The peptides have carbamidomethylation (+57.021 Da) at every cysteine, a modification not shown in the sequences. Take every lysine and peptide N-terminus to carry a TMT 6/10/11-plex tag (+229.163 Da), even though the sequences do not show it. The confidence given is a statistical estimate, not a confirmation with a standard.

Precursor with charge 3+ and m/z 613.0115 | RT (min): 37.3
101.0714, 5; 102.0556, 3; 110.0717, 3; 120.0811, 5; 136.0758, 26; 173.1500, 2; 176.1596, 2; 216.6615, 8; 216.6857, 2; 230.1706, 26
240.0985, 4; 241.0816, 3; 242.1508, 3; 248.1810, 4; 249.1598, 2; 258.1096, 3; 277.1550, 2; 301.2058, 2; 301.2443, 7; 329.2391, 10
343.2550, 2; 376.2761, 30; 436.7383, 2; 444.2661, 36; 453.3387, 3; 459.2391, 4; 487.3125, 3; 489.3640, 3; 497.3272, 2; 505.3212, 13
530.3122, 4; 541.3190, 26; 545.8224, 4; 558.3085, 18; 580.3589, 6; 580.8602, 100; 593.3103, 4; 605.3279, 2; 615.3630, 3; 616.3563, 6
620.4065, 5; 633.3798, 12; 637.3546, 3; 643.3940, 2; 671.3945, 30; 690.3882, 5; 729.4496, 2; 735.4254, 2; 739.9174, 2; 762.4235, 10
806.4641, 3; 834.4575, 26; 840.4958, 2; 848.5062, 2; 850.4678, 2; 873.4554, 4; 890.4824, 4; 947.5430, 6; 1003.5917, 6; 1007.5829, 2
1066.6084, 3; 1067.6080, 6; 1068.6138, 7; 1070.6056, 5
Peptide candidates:
1. DNVLYLQEQEK 99%
Error: +5.0 ppm
Backbone bonds with an ion: 9 of 10
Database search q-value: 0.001
Protein match: ubiquitinyl hydrolase 1 (Usp35, F1M8S4)
Location: 947-957
Peaks accounted for: 376.2761 y(1), 505.3212 y(2), 633.3798 y(3), 762.4235 y(4), 890.4824 y(5), 459.2391 b(2), 558.3085 b(3), 671.3945 b(4), 834.4575 b(5), 947.5430 b(6), 487.3125 y(2)-H2O, 615.3630 y(3)-H2O, 616.3563 y(3)-NH3, 873.4554 y(5)-NH3, 436.7383 y(5)-H2O²⁺, 530.3122 a(3), 806.4641 a(5), 101.0714 Q immonium, 102.0556 E immonium, 136.0758 Y immonium, 230.1706 cleaved tag

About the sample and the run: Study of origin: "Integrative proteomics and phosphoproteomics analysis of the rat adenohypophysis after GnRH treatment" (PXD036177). Sample source (organism): Rattus norvegicus. Conditions of this sample: material: adenohypophysis; multiplexed conditions: negative control and GnRH (gonadorelin) treated. Protease for the digest: trypsin. Spectra were recorded on Q Exactive HF using HCD fragmentation.